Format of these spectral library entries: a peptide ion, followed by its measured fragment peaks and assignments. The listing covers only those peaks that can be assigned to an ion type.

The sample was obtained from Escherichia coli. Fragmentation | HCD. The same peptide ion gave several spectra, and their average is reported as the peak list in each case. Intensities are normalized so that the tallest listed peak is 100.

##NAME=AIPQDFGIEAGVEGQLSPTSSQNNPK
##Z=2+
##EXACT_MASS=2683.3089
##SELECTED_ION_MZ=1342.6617
# m/z,Height,Ion
129.103,7.57,y1-H2O+
147.113,6.20,y1+
157.134,7.90,a2+
226.156,7.25,y2-H2O+
244.166,30.44,y2+
341.146,100.00,int PQD
358.211,11.52,y3+
455.226,8.33,y4-NH3+
472.253,14.56,y4+
488.215,24.50,int PQDF
545.237,23.84,int PQDFG
583.285,6.39,y5-NH3+
600.310,9.00,y5+
687.343,17.99,y6+
774.375,14.32,y7+
858.401,14.81,y8-NH3+
955.454,13.49,y9-NH3+
972.477,70.02,y9+
1059.507,43.46,y10+
1172.594,17.97,y11+
1357.676,19.57,y13+
1486.720,15.66,y14+
1642.799,14.99,y16+
1643.819,16.67,y16+ M+1
1713.831,11.65,y17+
Confidence: 0.98

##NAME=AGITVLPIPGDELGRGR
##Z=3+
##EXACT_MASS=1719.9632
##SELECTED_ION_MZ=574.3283
# m/z,Height,Ion
173.129,10.88,int TV-CO
175.119,15.30,y1+
183.113,4.60,int TV-H2O
197.129,9.71,int IT-H2O
201.124,17.94,int TV
215.139,8.20,int IT
224.139,40.14,b3-H2O+
242.150,7.82,b3+
254.150,6.72,int GIT-H2O
272.160,4.73,int GIT
325.187,16.20,b4-H2O+
343.198,8.50,b4+
344.200,9.09,y6++
424.255,14.86,b5-H2O+
442.267,6.56,b5+
470.237,7.46,y9-NH3++
478.750,69.68,y9++
535.295,5.88,y10++
583.818,100.00,y11++
640.360,55.52,y12++
687.390,7.87,y6+
689.894,21.36,y13++
740.419,35.64,y14++
939.467,10.78,y9-NH3+
956.492,18.21,y9+
Confidence: 0.99

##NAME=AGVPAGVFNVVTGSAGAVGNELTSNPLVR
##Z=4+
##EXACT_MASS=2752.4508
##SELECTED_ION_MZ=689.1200
# m/z,Height,Ion
197.129,6.02,int VP
200.103,6.04,int AGA
200.139,7.40,a3+
201.124,11.72,int VT
211.144,5.29,int PL
215.139,19.89,int LT
226.119,9.25,int PAG
242.666,4.19,y4++
244.093,10.50,int NE
262.119,7.31,int FN
271.140,4.76,int VGN
274.188,6.68,y2+
299.135,5.29,int SNP
299.173,4.50,int AGAV
301.115,9.61,int GNE
396.225,4.97,b5+
453.248,5.85,b6+
467.300,4.97,y4-NH3+
472.257,9.11,int PAGVF
484.325,48.63,y4+
524.320,4.31,a7+
552.315,13.54,b7+
586.299,22.62,int PAGVFN
598.369,20.10,y5+
785.438,8.73,a9+
786.448,100.00,y7+
796.403,6.20,b9-NH3+
813.424,15.05,b9+
899.532,41.82,y8+
912.494,22.52,b10+
1028.574,13.66,y9+
1142.615,10.25,y10+
1181.626,5.31,y11-H2O+
1182.616,10.05,y11-NH3+
1199.639,42.70,y11+
1298.708,11.99,y12+
1426.768,4.79,y14+
Confidence: 0.99

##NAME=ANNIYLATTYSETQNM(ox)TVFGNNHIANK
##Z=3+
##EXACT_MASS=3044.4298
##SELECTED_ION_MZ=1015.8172
# m/z,Height,Ion
129.103,11.79,y1-H2O+
136.076,10.24,Imm-Y
147.113,8.91,y1+
186.087,69.82,b2+
200.139,15.83,int NI-CO
228.135,10.43,int NI
261.156,13.82,y2+
272.135,8.74,a3+
282.118,8.22,b3-H2O+
283.102,10.78,b3-NH3+
300.130,100.00,b3+
332.194,25.17,y3+
385.217,37.43,a4+
391.196,9.25,int NIY
396.188,8.82,b4-NH3+
413.215,39.92,b4+
445.277,12.45,y4+
548.283,8.38,a5+
559.248,14.08,b5-NH3+
576.280,10.62,b5+
867.435,30.66,y8+
908.417,9.74,y16-H2O++
960.945,9.93,y17++
961.445,12.91,y17++ M+1
997.486,10.84,y9-NH3+
1010.160,11.61,p-NH3+++
1042.470,15.17,y18++
1092.981,11.20,y19++
1093.496,15.50,y19++ M+1
1113.587,14.71,y10+
1170.533,15.19,y21-NH3++
1179.056,40.09,y21++
1179.540,51.78,y21++ M+1
1235.567,18.83,y22++
1308.612,13.20,y23-NH3++
1317.128,36.20,y23++
1475.678,11.92,y13+
Confidence: 0.99

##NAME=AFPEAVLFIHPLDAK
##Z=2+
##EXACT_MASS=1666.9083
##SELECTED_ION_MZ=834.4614
# m/z,Height,Ion
120.082,47.31,Imm-F
129.103,57.32,y1-H2O+
130.087,7.60,y1-NH3+
143.119,9.22,int AV-CO
147.114,16.98,y1+
171.114,9.99,int AV
183.150,16.77,int PL-CO
185.166,8.04,int VL-CO
191.119,44.53,a2+
199.109,32.71,int PE-CO
200.141,11.74,y2-H2O+
201.125,9.30,y2-NH3+
211.146,12.70,int PL
213.161,7.01,int VL
218.152,37.67,y2+
219.114,14.42,b2+
227.104,74.41,int PE
245.131,7.77,int FP
298.142,100.00,int PEA
315.169,8.42,y3-H2O+
326.173,9.49,int PLD
333.180,12.30,y3+
398.217,13.38,int FIH
445.214,8.37,b4+
446.267,8.55,y4+
488.254,8.01,a5+
510.295,18.60,int PEAVL
511.305,10.72,int LFIH
516.248,13.92,b5+
525.307,12.18,y5-H2O+
543.318,99.27,y5+
587.322,6.77,a6+
612.362,9.31,y11++
615.318,14.48,b6+
662.368,20.09,y6-H2O+
680.377,47.90,y6+
681.390,15.03,y6+ M+1
725.414,49.66,y13++
728.403,8.43,b7+
793.462,31.76,y7+
794.452,12.60,y7+ M+1
875.470,6.96,b8+
940.531,72.07,y8+
1053.616,82.47,y9+
1152.687,33.91,y10+
1223.724,36.08,y11+
1352.769,14.60,y12+
1449.822,23.13,y13+
Confidence: 0.99